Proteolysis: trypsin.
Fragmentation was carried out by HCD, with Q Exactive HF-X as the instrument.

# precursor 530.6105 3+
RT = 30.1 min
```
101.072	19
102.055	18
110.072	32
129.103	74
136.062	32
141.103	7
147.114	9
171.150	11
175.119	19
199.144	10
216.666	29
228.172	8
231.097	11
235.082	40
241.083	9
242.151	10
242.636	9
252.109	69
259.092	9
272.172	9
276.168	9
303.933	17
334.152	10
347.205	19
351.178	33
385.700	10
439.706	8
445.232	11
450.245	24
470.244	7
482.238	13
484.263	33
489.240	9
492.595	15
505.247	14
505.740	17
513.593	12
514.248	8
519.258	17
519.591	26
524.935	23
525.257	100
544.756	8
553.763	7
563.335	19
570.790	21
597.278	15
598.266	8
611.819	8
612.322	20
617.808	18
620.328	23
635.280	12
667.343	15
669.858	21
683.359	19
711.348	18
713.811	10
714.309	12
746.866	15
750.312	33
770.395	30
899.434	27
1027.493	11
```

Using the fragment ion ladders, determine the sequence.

Precursor record: m/z 530.6105 | charge 3+ | neutral mass 1588.810 Da.

y fragments, read from the C-terminus, starting with one water and one proton (19.018):
y1 175.119: +156.101 = R
y2 276.168: +101.049 = T
y3 347.205: +71.037 = A
y4 484.263: +137.058 = H
y5 612.322: +128.059 = Q
y6 683.359: +71.037 = A
y7 770.395: +87.036 = S
y8 899.434: +129.039 = E
y9 1027.493: +128.059 = Q
From the end of the y ladder to the whole peptide (MH+): 562.32 = a gap, not read here

From the N-terminus, the b series, with one proton (1.007) as its origin:
b2 252.109: +251.102 = a gap that fits H + N (order open)
b3 351.178: +99.069 = V
b4 450.245: +99.067 = V
b5 563.335: +113.090 = L/I

Sequence with mass gaps: [251.102 Da]VVLQESAQHATR. Each L may be isoleucine.

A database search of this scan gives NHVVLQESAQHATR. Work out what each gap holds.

NH accounts for the 251.102 gap (calc. 251.102).
Whole peptide: calculated 1588.807 Da, measured 1588.810.

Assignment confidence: 0.99
Annotated peaks: 175.12 y1, 276.17 y2, 347.21 y3, 484.26 y4, 242.64 y4++, 612.32 y5, 683.36 y6, 770.40 y7, 385.70 y7++, 899.43 y8, 1027.49 y9, 514.25 y9++, 570.79 y10++, 620.33 y11++, 669.86 y12++, 492.60 y13+++, 252.11 b2, 351.18 b3, 450.25 b4, 563.34 b5, 505.25 y9-H2O++, 505.74 y9-NH3++, 611.82 y11-NH3++, 235.08 b2-NH3, 334.15 b3-NH3, 445.23 b8-H2O++, 524.94 precursor-NH3+++, 171.15 int(VV-CO), 199.14 int(VV), 242.15 int(LQ), 101.07 imm. Q, 102.06 imm. E, 110.07 imm. H